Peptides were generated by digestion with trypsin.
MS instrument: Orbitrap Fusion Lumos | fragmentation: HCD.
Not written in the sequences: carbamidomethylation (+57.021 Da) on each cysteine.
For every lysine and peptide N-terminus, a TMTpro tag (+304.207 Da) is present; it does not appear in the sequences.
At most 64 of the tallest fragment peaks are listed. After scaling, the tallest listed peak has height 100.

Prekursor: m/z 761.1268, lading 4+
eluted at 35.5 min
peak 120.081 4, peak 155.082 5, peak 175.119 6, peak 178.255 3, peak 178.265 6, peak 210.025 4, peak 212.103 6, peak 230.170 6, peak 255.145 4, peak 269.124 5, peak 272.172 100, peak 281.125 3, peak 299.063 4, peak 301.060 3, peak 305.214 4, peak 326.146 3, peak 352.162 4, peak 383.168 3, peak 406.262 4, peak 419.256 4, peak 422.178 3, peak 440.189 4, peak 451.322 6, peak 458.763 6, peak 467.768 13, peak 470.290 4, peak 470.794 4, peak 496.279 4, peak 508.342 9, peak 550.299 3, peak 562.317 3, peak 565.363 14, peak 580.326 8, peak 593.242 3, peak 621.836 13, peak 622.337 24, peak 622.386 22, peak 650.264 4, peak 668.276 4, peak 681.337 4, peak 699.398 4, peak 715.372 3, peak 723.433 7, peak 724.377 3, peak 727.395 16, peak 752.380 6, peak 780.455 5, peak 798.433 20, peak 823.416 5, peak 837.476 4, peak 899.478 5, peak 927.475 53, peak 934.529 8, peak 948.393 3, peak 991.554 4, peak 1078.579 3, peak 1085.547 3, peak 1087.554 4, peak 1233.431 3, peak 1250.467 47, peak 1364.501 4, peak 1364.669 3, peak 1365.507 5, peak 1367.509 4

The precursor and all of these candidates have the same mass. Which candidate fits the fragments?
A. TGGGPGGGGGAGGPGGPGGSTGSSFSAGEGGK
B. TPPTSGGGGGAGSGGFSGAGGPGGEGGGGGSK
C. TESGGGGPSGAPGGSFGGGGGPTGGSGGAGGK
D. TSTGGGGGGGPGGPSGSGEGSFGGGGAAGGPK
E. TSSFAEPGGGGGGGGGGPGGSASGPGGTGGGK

E
Matched b and y ion counts: 5 for A, 2 for B, 6 for C, 2 for D and 18 for E.

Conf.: 0.99
Ions assigned: b6 = 927.475, y4 = 622.386, b5 = 798.433, b4 = 727.395, y3 = 565.363, y8++ = 467.768, y2 = 508.342, y8 = 934.529, b3 = 580.326, y5 = 723.433, y1 = 451.322, int(PGG) = 212.103, y8-H2O++ = 458.763, a6 = 899.478, y6 = 780.455, int(PGGG) = 269.124, F immonium = 120.081, y9++ = 496.279, y9 = 991.554, b1 = 406.262, tag ion = 305.214, a4 = 699.398, y7 = 837.476, b3-H2O = 562.317, y10 = 1078.579, int(PGGGGG) = 383.168, int(PGGGG) = 326.146, y15++ = 724.377, y15-H2O++ = 715.372